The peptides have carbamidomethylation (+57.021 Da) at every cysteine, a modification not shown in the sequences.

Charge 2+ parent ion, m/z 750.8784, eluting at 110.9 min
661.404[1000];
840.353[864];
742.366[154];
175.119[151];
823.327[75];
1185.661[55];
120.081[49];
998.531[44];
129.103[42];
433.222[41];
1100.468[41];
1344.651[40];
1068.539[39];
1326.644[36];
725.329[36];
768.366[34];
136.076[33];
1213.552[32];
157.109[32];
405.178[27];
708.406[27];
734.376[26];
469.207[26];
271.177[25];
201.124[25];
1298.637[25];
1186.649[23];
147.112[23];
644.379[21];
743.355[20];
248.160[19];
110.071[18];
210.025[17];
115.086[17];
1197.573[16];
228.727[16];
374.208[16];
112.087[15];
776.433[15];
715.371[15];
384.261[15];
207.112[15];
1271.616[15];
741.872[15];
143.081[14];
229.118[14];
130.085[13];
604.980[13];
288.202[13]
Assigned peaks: [(175.119, "y1 +R"), (288.202, "y2 +I"), (661.404, "y5 +PYL"), (776.433, "y6 +D"), (1068.539, "y8 +YE"), (1197.573, "y9 +E"), (1344.651, "y10 +F"), (433.222, "b3 +RFE"), (725.329, "b5 +YE"), (840.353, "b6 +D"), (469.207, "b7 2+ +P"), (1100.468, "b8 +Y"), (1213.552, "b9 +L"), (1326.644, "b10 +I"), (157.109, "y1-H2O"), (271.177, "y2-NH3"), (384.261, "y3-NH3"), (644.379, "y5-NH3"), (823.327, "b6-NH3"), (1298.637, "a10"), (741.872, "precursor-H2O 2+"), (742.366, "precursor-NH3 2+"), (374.208, "PYL internal"), (112.087, "R-NH3 immonium"), (120.081, "F immonium"), (136.076, "Y immonium")]
Peptide matches: {"RFEYEDPYLIR": "99%"}
Mods: none
Monoisotopic mass: 1499.7409 Da
Matched intensity: 84%
Backbone bonds with an ion: 9 of 10
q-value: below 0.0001
Observed mass: 1499.742 Da

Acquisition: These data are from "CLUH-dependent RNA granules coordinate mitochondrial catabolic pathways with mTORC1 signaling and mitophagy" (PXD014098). Organism of origin: Mus musculus. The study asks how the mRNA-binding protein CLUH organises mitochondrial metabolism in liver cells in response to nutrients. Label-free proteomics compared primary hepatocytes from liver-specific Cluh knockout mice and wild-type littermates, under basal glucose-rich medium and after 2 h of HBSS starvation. Proteins extracted in 4% SDS, acetone precipitated, reduced/alkylated, LysC/trypsin digested, SDB-RPS StageTip desalted; Easy nLC 1000 with 50 cm C18 column, 240 min gradient, Q Exactive Plus DDA top10 HCD; MaxQuant LFQ. Sample details: material: primary hepatocytes; genotype: liver-specific Cluh knockout. enzyme=trypsin. The spectra were recorded with HCD fragmentation.